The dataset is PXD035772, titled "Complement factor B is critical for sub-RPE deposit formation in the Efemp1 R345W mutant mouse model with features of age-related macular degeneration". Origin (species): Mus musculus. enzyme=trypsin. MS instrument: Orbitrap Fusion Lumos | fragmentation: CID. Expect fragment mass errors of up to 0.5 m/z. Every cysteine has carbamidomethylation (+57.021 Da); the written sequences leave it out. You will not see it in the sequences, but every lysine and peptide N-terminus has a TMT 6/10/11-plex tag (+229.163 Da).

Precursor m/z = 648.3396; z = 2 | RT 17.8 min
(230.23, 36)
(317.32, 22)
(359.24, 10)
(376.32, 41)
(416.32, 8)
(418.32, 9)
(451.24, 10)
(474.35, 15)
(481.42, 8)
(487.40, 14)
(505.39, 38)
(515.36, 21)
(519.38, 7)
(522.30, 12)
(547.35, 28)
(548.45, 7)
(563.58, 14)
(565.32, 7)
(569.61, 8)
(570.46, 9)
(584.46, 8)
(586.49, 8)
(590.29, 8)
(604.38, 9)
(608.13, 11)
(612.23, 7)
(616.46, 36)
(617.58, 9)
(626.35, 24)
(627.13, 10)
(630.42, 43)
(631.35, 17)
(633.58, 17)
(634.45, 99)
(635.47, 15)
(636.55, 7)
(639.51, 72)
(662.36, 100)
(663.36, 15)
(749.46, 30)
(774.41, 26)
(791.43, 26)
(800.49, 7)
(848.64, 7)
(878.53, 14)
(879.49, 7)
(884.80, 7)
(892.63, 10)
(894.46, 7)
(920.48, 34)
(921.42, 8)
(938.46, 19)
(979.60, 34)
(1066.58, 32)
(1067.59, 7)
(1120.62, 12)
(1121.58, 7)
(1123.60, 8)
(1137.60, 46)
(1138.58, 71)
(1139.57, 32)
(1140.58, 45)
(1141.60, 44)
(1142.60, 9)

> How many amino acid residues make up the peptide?
The peptide is 7 residues long.

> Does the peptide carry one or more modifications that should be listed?
Negative.

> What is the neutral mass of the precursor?
1294.665 Da, the result of (m/z minus 1.00728) times 2.

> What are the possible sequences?
* STEDEEK (confidence 0.99)

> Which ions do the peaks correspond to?
- 317.32: b1
- 359.24: y1-NH3
- 376.32: y1
- 418.32: b2
- 481.42: y6-H2O++
- 487.40: y2-H2O
- 505.39: y2
- 519.38: a3
- 547.35: b3
- 548.45: b3 M+1
- 616.46: y3-H2O
- 617.58: y3-H2O M+1
- 634.45: y3
- 635.47: y3 M+1
- 639.51: prec-H2O++
- 662.36: b4
- 663.36: b4 M+1
- 749.46: y4
- 791.43: b5
- 878.53: y5
- 879.49: y5 M+1
- 920.48: b6
- 921.42: b6 M+1
- 979.60: y6